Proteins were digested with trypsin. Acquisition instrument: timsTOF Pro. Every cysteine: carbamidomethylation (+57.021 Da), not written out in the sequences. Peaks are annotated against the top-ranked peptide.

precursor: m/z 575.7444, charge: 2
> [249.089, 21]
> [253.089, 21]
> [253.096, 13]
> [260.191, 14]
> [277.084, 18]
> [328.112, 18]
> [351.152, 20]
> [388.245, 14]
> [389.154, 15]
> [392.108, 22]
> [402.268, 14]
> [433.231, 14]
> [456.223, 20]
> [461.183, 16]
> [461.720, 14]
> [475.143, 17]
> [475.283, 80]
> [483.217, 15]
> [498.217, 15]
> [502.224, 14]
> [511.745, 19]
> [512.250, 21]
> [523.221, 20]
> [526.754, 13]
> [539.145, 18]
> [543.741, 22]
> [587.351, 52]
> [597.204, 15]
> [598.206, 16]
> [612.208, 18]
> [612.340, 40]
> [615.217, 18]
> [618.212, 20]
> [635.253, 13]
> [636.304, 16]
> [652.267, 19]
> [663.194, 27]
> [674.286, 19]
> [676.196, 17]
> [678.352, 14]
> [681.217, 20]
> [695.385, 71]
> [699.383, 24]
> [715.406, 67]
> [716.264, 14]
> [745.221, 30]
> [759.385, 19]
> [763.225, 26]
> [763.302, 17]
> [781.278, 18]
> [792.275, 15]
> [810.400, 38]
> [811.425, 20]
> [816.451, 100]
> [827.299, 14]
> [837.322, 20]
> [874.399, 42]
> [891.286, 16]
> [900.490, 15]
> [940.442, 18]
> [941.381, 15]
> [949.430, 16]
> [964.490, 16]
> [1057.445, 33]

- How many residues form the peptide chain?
  The peptide has 9 residues.

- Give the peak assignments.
  260.191 -> y_2; 475.283 -> y_4; 612.340 -> y_5; 874.399 -> y_7; 502.224 -> y_8^2; 277.084 -> b_2; 392.108 -> b_3; 539.145 -> b_4; 676.196 -> b_5; 763.225 -> b_6; 891.286 -> b_7; 810.400 -> y_7-CH4SO; 328.112 -> b_3-CH4SO; 475.143 -> b_4-CH4SO; 745.221 -> b_6-H2O; 249.089 -> a_2; 543.741 -> parent-CH4SO^2

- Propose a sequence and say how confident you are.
  M[+15.9949]EDM[+15.9949]HSQIK - 0.99

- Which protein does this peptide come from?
  Apolipoprotein A-Ib (apoa1b, A0A8C9ZIM2, Sander lucioperca), residues 68 to 76.

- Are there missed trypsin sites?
  Zero missed sites.

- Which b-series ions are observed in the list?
  b2, b3, b4, b5, b6 and b7.

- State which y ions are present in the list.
  y2, y4, y5, y7 and y8.